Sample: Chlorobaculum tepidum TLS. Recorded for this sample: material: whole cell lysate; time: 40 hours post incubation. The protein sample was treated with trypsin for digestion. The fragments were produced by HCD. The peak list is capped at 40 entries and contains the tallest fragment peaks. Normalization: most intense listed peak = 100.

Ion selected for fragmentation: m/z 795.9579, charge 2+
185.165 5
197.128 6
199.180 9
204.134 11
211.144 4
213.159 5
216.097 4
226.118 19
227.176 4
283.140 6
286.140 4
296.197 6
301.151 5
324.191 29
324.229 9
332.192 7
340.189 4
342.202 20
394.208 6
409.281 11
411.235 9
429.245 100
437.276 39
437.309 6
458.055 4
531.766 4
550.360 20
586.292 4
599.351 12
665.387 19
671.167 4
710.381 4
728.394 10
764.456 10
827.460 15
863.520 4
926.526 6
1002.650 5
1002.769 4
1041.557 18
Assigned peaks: 204.134: y2 +GK, 332.192: y3 +Q, 429.245: y4 +P, 599.351: y6 +GI, 728.394: y7 +E, 827.460: y8 +V, 926.526: y9 +V, 1041.557: y10 +D, 324.191: b3 +(pyro)-ELV, 437.276: b4 +L, 550.360: b5 +L, 665.387: b6 +D, 764.456: b7 +V, 863.520: b8 +V, 411.235: y4-H2O, 710.381: y7-H2O, 197.128: a2, 296.197: a3, 409.281: a4, 185.165: int LV-CO, 199.180: int LL-CO, 211.144: int IP, 213.159: int LV, 226.118: int PQ, 227.176: int LL, 283.140: int PQG, 286.140: int VEG, 342.202: int LLD
Assignment: (pyro)-ELVLLDVVEGIPQGK
Certainty: 75%
Runners-up: another sequence or form (25%)